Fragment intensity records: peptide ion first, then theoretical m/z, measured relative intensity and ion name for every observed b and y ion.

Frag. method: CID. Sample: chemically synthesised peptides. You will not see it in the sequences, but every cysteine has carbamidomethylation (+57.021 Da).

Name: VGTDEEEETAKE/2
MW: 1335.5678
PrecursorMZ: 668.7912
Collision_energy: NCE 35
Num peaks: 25
258.145 100 b3
276.155 410 y2
347.193 280 y3
373.172 270 b4
418.188 20 y7^2
448.240 579 y4
482.709 40 y8^2
502.214 170 b5
540.222 320 y9^2
577.283 699 y5
590.746 460 y10^2
595.265 999 b11^2
619.257 370 y11^2
631.257 250 b6
706.325 509 y6
760.300 220 b7
835.368 739 y7
889.342 340 b8
964.411 629 y8
990.390 320 b9
1061.427 999 b10
1079.438 440 y9
1180.485 220 y10
1189.522 160 b11
1237.507 260 y11

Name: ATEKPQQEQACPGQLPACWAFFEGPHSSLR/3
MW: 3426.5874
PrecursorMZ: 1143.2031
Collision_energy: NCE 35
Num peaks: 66
375.235 20 y3
377.204 10 y7^2
430.230 20 b4
441.725 10 y8^2
462.267 60 y4
515.259 40 y9^2
556.273 20 b10^2
588.793 30 y10^2
599.326 30 y5
624.312 20 y11^2
655.341 30 b6
684.814 50 b12^2
696.379 140 y6
713.325 10 b13^2
717.352 30 y12^2
753.400 450 y7
777.354 30 b14^2
783.400 40 b7
797.367 80 y13^2
833.896 80 b15^2
881.412 559 y15^2
882.443 400 y8
912.442 50 b8
917.941 20 b17^2
937.954 290 y16^2
997.957 50 b18^2
1029.511 360 y9
1030.494 210 y18^2
1040.501 90 b9
1079.020 999 y19^2
1090.996 50 b19^2
1111.538 310 b10
1126.515 90 b20^2
1159.036 60 y20^2
1176.580 270 y10
1194.554 110 y21^2
1200.049 20 b21^2
1247.617 230 y11
1258.583 50 y22^2
1271.568 330 b11
1273.583 140 b22^2
1323.105 80 y23^2
1338.104 40 b23^2
1366.615 40 b24^2
1368.621 40 b12
1387.134 60 y24^2
1415.142 10 b25^2
1425.643 40 b13
1433.696 140 y12
1451.163 30 y25^2
1483.671 80 b26^2
1499.690 699 y26^2
1527.187 60 b27^2
1553.701 100 b14
1563.737 30 y27^2
1570.703 40 b28^2
1593.727 70 y13
1627.245 80 b29^2
1628.259 50 y28^2
1664.764 30 y14
1666.785 300 b15
1761.817 450 y15
1763.838 210 b16
1834.875 30 b17
1874.901 70 y16
1994.906 20 b18

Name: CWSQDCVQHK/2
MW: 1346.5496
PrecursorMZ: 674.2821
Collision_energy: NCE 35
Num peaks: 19
284.172 110 y2
347.117 270 b2
393.682 80 y6^2
412.230 100 y3
434.149 140 b3
457.711 20 y7^2
501.227 160 y8^2
511.299 100 y4
562.208 40 b4
594.267 140 y9^2
601.229 130 b9^2
677.235 10 b5
786.356 330 y6
837.265 20 b6
914.415 200 y7
936.334 60 b7
1001.447 999 y8
1064.392 100 b8
1201.451 120 b9

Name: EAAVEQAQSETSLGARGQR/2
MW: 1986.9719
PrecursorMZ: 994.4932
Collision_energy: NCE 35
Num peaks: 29
360.199 54 y3
473.265 13 y9^2
500.235 13 b5
628.294 40 b6
644.359 40 y6
645.331 27 y12^2
699.331 27 b7
744.879 203 y14^2
757.443 27 y7
809.401 54 y15^2
814.897 13 b16^2
827.389 95 b8
844.475 40 y8
858.935 54 y16^2
894.453 81 y17^2
907.437 13 b18^2
914.421 27 b9
929.972 999 y18^2
945.522 162 y9
1043.464 13 b10
1074.565 13 y10
1144.512 149 b11
1161.597 27 y11
1344.628 67 b13
1360.693 13 y13
1472.686 27 b15
1628.787 40 b16
1685.809 13 b17
1813.868 67 b18

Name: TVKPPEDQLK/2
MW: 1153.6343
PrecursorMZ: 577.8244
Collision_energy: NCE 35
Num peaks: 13
201.123 10 b2
329.218 30 b3
388.255 30 y3
413.719 60 y7^2
426.271 10 b4
477.766 599 y8^2
503.282 20 y4
652.366 20 b6
729.378 40 y6
767.393 30 b7
826.430 999 y7
954.525 70 y8
1008.536 20 b9

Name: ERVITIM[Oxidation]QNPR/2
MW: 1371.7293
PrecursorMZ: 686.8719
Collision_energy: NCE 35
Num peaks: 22
272.172 90 y2
286.151 100 b2
331.158 10 y5^2
385.219 40 b3
386.215 30 y3
438.224 10 y7^2
494.766 20 y8^2
498.303 60 b4
514.273 190 y4
544.300 10 y9^2
599.351 50 b5
622.351 999 y10^2
661.309 90 y5
712.435 80 b6
774.393 60 y6
859.471 30 b7
875.440 140 y7
987.529 30 b8
988.524 110 y8
1087.593 140 y9
1101.572 130 b9
1198.625 40 b10

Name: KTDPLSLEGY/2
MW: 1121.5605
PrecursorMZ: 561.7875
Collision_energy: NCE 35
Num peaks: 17
182.081 260 y1
230.150 30 b2
239.103 480 y2
345.177 320 b3
368.145 230 y3
442.230 40 b4
471.251 120 b9^2
481.229 280 y4
555.314 60 b5
568.261 220 y5
642.346 360 b6
681.345 20 y6
755.430 649 b7
778.398 360 y7
884.472 999 b8
893.425 60 y8
941.494 450 b9

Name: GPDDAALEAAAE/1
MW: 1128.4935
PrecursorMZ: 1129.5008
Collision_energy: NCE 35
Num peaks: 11
385.135 30 b4
456.173 60 b5
527.210 100 b6
603.298 30 y6
640.294 70 b7
674.336 20 y7
745.373 20 y8
769.336 210 b8
840.373 310 b9
911.411 759 b10
982.448 999 b11

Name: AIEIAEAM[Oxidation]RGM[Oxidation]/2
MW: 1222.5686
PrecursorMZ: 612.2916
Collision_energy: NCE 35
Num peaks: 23
185.128 133 b2
223.075 100 y2
314.171 266 b3
379.176 166 y3
399.168 133 y7^2
427.255 200 b4
455.710 166 y8^2
498.292 266 b5
501.258 266 b9^2
520.231 999 y9^2
526.211 300 y4
529.769 100 b10^2
576.773 166 y10^2
597.248 333 y5
627.335 166 b6
698.372 166 b7
726.291 500 y6
797.328 633 y7
845.407 133 b8
910.412 533 y8
1001.508 233 b9
1039.455 333 y9
1058.530 200 b10

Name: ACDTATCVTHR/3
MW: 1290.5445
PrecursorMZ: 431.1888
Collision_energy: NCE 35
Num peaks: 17
175.119 10 y1
232.075 100 b2
256.651 10 y4^2
312.178 20 y2
336.666 10 y5^2
347.102 20 b3
387.190 40 y6^2
413.226 180 y3
422.708 90 y7^2
473.232 100 y8^2
512.294 30 y4
519.187 10 b5
530.746 999 y9^2
559.224 10 b10^2
610.761 140 y10^2
672.325 20 y5
780.265 10 b7

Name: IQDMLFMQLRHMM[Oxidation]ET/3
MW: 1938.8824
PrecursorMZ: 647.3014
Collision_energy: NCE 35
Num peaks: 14
242.150 50 b2
357.177 20 b3
527.184 10 y4
531.247 20 y8^2
596.767 30 y9^2
638.831 70 b10^2
670.301 50 y10^2
726.843 60 y11^2
792.364 100 y12^2
820.344 20 y6
846.398 30 b13^2
849.877 999 y13^2
910.919 10 b14^2
913.906 200 y14^2

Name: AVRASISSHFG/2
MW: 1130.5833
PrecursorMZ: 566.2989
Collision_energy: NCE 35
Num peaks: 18
223.108 50 y2
327.214 30 b3
360.167 70 y3
398.251 10 b4
403.196 20 y8^2
455.249 999 b9^2
481.246 20 y9^2
485.283 30 b5
528.783 849 b10^2
530.780 30 y10^2
534.231 120 y5
598.367 100 b6
647.315 10 y6
685.399 140 b7
734.347 20 y7
772.431 519 b8
805.384 30 y8
909.490 250 b9

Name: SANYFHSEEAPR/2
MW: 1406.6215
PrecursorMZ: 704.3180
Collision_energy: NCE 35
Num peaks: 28
272.172 120 y2
273.119 60 b3
343.209 280 y3
344.667 40 y6^2
360.659 20 b6^2
404.175 40 b7^2
413.196 80 y7^2
436.183 150 b4
468.696 30 b8^2
472.251 200 y4
486.730 80 y8^2
533.217 60 b9^2
568.736 170 b10^2
583.251 160 b5
601.294 180 y5
617.262 30 b11^2
625.283 430 y10^2
660.802 280 y11^2
688.326 759 y6
720.310 200 b6
807.342 230 b7
825.385 999 y7
936.385 90 b8
972.453 649 y8
1065.427 310 b9
1135.517 120 y9
1136.464 210 b10
1249.560 40 y10